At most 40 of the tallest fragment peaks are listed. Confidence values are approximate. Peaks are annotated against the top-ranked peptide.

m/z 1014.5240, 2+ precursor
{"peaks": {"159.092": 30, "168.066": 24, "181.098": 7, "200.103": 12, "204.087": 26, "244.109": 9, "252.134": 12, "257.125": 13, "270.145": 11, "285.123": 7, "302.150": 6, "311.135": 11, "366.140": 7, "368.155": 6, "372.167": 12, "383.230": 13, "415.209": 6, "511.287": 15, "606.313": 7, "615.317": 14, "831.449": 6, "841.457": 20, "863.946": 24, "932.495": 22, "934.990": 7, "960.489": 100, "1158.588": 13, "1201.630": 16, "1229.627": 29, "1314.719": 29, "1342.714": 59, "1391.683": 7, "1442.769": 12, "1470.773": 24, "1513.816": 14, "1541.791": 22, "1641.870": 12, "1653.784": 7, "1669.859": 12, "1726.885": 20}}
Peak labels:
- 302.150: y(2)
- 831.449: b(7)
- 960.489: b(8)
- 1158.588: b(10)
- 1229.627: b(11)
- 615.317: b(11) 2+
- 1342.714: b(12)
- 1470.773: b(13)
- 1541.791: b(14)
- 1669.859: b(15)
- 1726.885: b(16)
- 863.946: b(16) 2+
- 606.313: b(11)-H2O 2+
- 932.495: a(8)
- 1201.630: a(11)
- 1314.719: a(12)
- 1442.769: a(13)
- 1513.816: a(14)
- 1641.870: a(15)
- 200.103: int QA
- 244.109: int GW
- 252.134: int PTA-H2O
- 257.125: int AQG
- 270.145: int PTA
- 372.167: int QGW
- 383.230: int PTAI
- 511.287: int PTAIQ
- 159.092: immonium W
Assignment: IARQNFTEPTAIQAQGWP
Reliability: secure, 99%
Mods: none | Elemental formula: C91H138N26O27 | Explained intensity: 81% | Neutral mass: 2027.033 Da | Residues the ladder does not order: I1-T7, P9-T10, W17-P18

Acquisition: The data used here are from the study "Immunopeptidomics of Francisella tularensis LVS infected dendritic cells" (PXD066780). Proteolytic digestion was not part of the sample preparation. Spectra from Q Exactive.